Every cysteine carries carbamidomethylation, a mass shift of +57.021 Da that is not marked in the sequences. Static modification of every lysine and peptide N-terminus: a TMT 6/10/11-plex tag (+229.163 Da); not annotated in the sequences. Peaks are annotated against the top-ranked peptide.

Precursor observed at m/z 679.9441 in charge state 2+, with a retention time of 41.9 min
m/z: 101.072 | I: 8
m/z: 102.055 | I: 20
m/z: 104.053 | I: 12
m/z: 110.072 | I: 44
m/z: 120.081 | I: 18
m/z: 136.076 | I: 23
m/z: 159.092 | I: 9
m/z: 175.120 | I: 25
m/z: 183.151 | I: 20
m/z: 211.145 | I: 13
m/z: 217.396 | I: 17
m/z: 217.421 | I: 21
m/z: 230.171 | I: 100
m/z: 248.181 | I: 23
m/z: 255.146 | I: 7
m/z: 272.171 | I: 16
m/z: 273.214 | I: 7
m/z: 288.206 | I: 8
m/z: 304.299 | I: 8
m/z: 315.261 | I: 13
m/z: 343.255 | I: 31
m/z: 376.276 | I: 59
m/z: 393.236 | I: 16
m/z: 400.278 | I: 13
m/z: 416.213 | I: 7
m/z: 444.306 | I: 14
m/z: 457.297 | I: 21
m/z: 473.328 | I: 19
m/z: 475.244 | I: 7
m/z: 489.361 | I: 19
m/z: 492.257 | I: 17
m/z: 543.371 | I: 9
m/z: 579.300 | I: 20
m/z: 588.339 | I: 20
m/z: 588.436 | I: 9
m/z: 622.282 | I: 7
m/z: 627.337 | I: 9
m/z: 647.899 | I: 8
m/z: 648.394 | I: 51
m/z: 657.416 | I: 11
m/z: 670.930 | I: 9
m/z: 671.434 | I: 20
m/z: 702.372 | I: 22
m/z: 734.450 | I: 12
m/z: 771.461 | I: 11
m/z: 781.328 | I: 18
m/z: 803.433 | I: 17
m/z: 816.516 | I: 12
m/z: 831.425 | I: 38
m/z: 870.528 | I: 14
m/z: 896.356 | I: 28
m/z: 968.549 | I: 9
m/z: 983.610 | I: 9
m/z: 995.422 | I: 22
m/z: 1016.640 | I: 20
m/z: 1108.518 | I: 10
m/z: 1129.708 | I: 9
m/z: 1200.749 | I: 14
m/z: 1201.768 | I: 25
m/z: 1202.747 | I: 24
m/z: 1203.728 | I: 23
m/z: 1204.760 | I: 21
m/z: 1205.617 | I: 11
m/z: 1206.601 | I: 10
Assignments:
376.276: y1 +K
489.361: y2 +L
588.436: y3 +V
816.516: y5 +NN
1016.640: y7 +TV
343.255: b1 +L
444.306: b2 +T
543.371: b3 +V
657.416: b4 +N
771.461: b5 +N
870.528: b6 +V
983.610: b7 +L
315.261: a1
670.930: precursor-H2O²⁺
671.434: precursor-NH3²⁺
230.171: cleaved tag
Peptide candidates:
1. LTVNNVLK: 99%
PTMs: only the fixed ones; Chemical formula: C56[13C]8H113N13[15N]2O16; Bonds covered: 7 of 7; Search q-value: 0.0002; Source protein: Transferrin receptor protein 1 (Tfrc, Q99376); Species: Rattus norvegicus; Observed mass: 1357.874 Da; Stretches of unproven order: none
Further peaks fit a co-eluting peptide: GIGMNEPLVDCEGYPR (3+, m/z 679.33): y1 175.120, y2 272.171, b2 400.278, b3 457.297, y4 492.257, b4 588.339, y6 781.328, b6 831.425, y7 896.356, y9 1108.518

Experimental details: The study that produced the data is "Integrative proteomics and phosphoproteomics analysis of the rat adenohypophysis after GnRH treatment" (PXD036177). Sample species: Rattus norvegicus. The peptides result from digestion with trypsin. Fragment spectra were generated by HCD and measured on Q Exactive HF.